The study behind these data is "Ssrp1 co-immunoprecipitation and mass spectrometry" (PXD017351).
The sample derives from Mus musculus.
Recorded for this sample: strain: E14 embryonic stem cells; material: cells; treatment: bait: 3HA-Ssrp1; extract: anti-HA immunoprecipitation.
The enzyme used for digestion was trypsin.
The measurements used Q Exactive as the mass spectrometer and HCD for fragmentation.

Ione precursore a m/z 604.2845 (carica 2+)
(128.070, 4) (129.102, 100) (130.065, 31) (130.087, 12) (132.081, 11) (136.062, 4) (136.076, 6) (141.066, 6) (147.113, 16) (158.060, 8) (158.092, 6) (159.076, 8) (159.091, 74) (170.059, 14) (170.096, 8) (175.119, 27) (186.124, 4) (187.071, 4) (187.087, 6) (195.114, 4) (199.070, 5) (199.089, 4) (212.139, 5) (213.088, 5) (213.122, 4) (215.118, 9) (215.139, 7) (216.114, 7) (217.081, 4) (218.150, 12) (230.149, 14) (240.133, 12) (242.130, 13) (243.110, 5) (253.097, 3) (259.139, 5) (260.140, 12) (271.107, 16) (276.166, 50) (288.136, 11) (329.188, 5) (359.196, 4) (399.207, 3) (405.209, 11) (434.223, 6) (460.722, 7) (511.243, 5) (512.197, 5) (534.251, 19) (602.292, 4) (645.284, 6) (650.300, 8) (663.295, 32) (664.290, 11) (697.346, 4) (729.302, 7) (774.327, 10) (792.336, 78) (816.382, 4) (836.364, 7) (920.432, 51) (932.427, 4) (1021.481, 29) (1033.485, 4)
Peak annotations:
158.092	y1-NH3
159.091	immonium W
175.119	y1
212.139	int TK-H2O
230.149	int TK
259.139	y2-NH3
260.140	a2
276.166	y2
288.136	b2
359.196	int TKE
399.207	b3-NH3
405.209	y3
460.722	y7^2
511.243	y8^2
534.251	y4
645.284	y5-H2O
663.295	y5
774.327	y6-H2O
792.336	y6
920.432	y7
1021.481	y8
Best hit: WTKEEEETR (confidence 99%)
Molecular formula: C51H78N14O20
Calculated monoisotopic mass: 1206.5517 Da
Mass error: +2.3 ppm
Intensity explained: 52%
Species: Mus musculus
Observed mass: 1206.554 Da
Order not fixed by the main ion series: none